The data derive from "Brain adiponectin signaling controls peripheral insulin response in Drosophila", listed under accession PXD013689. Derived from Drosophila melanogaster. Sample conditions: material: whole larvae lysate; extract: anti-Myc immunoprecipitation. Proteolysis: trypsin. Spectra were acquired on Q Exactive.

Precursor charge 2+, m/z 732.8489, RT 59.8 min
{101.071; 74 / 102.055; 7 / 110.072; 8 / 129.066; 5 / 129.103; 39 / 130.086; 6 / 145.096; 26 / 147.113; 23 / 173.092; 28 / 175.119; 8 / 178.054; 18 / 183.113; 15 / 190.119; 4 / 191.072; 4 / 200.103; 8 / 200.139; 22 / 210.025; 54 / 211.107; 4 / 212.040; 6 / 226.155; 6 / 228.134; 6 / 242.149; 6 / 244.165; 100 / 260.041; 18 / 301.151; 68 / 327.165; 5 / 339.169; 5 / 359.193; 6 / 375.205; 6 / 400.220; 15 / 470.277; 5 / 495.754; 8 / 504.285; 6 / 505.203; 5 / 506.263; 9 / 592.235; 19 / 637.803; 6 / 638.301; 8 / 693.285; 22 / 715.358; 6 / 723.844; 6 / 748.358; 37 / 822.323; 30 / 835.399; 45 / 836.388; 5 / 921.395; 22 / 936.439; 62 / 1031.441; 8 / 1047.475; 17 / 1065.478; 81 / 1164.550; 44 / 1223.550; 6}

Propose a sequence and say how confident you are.
* TAQVETSGGQFDPK (near certain)

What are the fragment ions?
mz,ion
101.071,immonium Q
102.055,immonium E
129.103,y1-H2O
130.086,y1-NH3
145.096,a2
147.113,y1
173.092,b2
200.103,internal AQ
200.139,internal QV-CO
226.155,y2-H2O
228.134,internal QV
244.165,y2
301.151,b3
359.193,y3
400.220,b4
506.263,y4
637.803,y12-H2O++
638.301,y12-NH3++
723.844,prec-H2O++
748.358,y7
835.399,y8
936.439,y9
1047.475,y10-H2O
1065.478,y10
1164.550,y11

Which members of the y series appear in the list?
y1, y2, y3, y4, y7, y8, y9, y10 and y11.

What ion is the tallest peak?
mz=244.165; ion=y2; description=the last 2 residues (PK), charge 1+

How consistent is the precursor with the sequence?
theoretical_mz=732.8519; error=-4.1 ppm.